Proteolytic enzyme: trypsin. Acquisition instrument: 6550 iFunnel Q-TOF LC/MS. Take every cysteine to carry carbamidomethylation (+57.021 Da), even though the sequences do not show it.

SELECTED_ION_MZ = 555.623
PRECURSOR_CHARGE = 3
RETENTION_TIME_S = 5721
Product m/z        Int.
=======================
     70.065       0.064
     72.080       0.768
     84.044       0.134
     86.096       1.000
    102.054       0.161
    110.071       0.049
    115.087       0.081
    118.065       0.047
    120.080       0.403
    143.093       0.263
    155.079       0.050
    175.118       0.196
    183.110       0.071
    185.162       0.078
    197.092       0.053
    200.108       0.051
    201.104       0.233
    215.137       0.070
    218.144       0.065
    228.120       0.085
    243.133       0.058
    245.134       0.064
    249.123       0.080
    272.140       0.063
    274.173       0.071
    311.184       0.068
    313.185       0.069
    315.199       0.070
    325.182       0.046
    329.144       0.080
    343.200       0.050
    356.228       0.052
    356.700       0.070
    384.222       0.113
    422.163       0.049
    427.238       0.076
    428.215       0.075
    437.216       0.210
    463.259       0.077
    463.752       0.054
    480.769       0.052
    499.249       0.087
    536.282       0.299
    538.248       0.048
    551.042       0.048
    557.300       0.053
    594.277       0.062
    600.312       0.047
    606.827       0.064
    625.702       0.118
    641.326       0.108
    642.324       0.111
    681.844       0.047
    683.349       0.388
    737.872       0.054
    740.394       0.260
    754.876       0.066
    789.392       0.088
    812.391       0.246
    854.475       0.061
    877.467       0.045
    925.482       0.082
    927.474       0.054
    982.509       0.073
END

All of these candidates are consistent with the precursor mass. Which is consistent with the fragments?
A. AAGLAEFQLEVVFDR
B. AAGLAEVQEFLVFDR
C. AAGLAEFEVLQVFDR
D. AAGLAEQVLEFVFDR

Chosen: D (AAGLAEQVLEFVFDR). The b and y ion matches total 7 for A, 9 for B, 7 for C and 11 for D.

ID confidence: 99%
Peak identities:
72.08  imm. V
84.04  imm. E-H2O
86.10  imm. L/I
102.05  imm. E
115.09  a(2)
120.08  imm. F
175.12  y(1)
215.14  internal LE-CO
243.13  internal LE
272.14  y(2)-H2O
313.19  b(4)
329.14  internal AEQ
356.23  a(5)
384.22  b(5)
428.22  internal AEQV
437.22  y(3)
536.28  y(4)
641.33  b(7)
683.35  y(5)
740.39  b(8)
812.39  y(6)
925.48  y(7)
982.51  b(10)